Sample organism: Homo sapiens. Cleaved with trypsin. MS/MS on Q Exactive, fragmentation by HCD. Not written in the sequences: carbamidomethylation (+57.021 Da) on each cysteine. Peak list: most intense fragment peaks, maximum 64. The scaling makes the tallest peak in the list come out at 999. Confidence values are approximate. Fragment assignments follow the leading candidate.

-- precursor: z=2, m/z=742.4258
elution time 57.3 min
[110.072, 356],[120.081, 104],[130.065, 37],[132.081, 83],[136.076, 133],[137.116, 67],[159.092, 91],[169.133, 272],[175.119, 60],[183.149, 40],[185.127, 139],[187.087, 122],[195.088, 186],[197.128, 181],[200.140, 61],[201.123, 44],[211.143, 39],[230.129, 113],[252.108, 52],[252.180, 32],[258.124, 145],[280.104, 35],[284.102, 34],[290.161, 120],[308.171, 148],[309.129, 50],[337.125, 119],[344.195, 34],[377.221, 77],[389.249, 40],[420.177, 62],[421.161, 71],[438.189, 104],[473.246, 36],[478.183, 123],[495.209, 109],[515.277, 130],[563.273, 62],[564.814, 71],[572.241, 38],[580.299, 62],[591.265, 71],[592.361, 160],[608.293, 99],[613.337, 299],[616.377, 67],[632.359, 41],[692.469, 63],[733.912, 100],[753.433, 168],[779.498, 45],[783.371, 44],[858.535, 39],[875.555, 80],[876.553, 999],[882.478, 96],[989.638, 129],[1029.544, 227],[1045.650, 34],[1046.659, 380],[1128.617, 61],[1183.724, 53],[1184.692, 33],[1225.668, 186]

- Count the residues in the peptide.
  13 residues long.

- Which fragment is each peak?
  y_8 876.553; y_10 1046.659; immonium H 110.072; internal HG 195.088; y_11²⁺ 592.361; internal HGL 308.171; y_1 185.127; y_9 989.638; b_4-NH3 478.183; b_4 495.209; b_3 438.189; precursor-NH3²⁺ 733.912; b_5 608.293; immonium W 159.092; b_5-NH3 591.265; b_3-NH3 421.161; y_6 692.469; b_3-H2O 420.177; a_5 580.299; y_11 1183.724; internal NH 252.108; internal NHG 309.129; y_7 779.498; internal LP-CO 183.149; y_8-H2O 858.535; internal LP 211.143; b_2-NH3 284.102

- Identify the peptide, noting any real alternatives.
  WNHGLPSPLLLAR[+10.0083]
Match probability: 99%

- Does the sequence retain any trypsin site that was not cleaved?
  There are none.

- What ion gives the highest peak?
  The ion at m/z 876.553 is y_8, corresponding to the last 8 residues (PSPLLLAR), charge 1+.

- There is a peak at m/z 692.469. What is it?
  What appears at m/z 692.469 is y_6, namely the last 6 residues (PLLLAR), charge 1+.